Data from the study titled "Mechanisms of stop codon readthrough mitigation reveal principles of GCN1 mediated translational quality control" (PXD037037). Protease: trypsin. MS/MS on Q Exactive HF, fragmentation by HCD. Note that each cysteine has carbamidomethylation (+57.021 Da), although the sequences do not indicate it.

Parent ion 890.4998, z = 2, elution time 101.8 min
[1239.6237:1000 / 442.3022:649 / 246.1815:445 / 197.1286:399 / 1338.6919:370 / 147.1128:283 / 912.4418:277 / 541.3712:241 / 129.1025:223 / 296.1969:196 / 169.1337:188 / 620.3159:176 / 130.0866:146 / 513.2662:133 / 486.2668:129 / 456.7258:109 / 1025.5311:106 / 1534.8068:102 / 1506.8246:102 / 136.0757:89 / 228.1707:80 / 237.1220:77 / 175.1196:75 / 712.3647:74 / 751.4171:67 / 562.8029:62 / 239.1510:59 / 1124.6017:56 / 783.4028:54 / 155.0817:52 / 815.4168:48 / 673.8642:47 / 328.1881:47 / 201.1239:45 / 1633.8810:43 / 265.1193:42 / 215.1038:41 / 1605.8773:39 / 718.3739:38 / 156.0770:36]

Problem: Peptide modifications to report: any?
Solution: No, none to report.

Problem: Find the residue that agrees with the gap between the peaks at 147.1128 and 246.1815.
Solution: Difference 99.0687, in line with valine (V) (residue mass 99.0684).

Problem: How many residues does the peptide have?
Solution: It has 16 residues.

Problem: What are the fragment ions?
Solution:
* 147.1128 = y1
* 246.1815 = y2
* 442.3022 = y4
* 541.3712 = y5
* 486.2668 = b4
* 712.3647 = b6
* 783.4028 = b7
* 912.4418 = b8
* 456.7258 = b8 2+
* 1025.5311 = b9
* 513.2662 = b9 2+
* 1124.6017 = b10
* 562.8029 = b10 2+
* 1239.6237 = b11
* 620.3159 = b11 2+
* 1338.6919 = b12
* 718.3739 = b13 2+
* 1534.8068 = b14
* 1633.8810 = b15
* 129.1025 = y1-H2O
* 130.0866 = y1-NH3
* 228.1707 = y2-H2O
* 239.1510 = b2-NH3
* 1506.8246 = a14
* 1605.8773 = a15
* 169.1337 = internal-VP-CO
* 197.1286 = internal-VP
* 215.1038 = internal-VD
* 296.1969 = internal-VPV
* 328.1881 = internal-IVD

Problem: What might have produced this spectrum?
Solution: VRTEPEAEIVDVPVVK
Certainty: 99%

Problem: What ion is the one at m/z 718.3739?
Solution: m/z 718.3739 corresponds to b13 2+, i.e. the first 13 residues (VRTEPEAEIVDVP), charge 2+.

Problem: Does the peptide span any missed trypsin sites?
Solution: The count is 1, after R2.